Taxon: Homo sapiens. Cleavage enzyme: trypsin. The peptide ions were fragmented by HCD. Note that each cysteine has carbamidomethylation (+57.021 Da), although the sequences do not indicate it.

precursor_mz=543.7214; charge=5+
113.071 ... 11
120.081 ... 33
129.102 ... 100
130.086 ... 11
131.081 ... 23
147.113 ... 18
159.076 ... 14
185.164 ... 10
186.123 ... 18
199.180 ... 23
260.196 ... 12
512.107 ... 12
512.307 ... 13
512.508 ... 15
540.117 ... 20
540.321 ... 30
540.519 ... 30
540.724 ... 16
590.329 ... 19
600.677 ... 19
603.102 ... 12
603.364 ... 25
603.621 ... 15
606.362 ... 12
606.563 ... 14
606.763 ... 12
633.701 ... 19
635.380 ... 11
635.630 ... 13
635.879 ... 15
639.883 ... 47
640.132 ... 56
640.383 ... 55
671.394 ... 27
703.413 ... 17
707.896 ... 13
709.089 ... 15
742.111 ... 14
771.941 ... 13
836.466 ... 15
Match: GTFGKVILVKEKATGRYYAMKILK
Match probability: 99%
Other possibilities: -
Modifications: none; Elemental formula: C127H212N32O31S; Calculated monoisotopic mass: 2713.5717 Da; Explained intensity: 56%; Neutral mass: 2713.571 Da; Residues the ladder does not order: G1-T2, F3-K5, A13-I22
Assigned peaks: 147.11 [y1 +K], 260.20 [y2 +L], 707.90 [y12²⁺], 771.94 [y13²⁺ +K], 836.47 [y14²⁺ +E], 600.68 [y15³⁺ +K], 633.70 [y16³⁺ +V], 709.09 [y18³⁺ +IL], 742.11 [y19³⁺ +V], 512.11 [y22⁵⁺ +FGK], 159.08 [b2 +GT], 590.33 [b6], 703.41 [b7 +I], 129.10 [y1-H2O], 130.09 [y1-NH3], 131.08 [a2], 540.12 [parent-H2O⁵⁺], 540.32 [parent-NH3⁵⁺], 120.08 [Imm-F], 512.31 [y22⁵⁺ iso1], 512.51 [y22⁵⁺ iso2], 540.52 [parent-NH3⁵⁺ iso1], 540.72 [parent-NH3⁵⁺ iso2]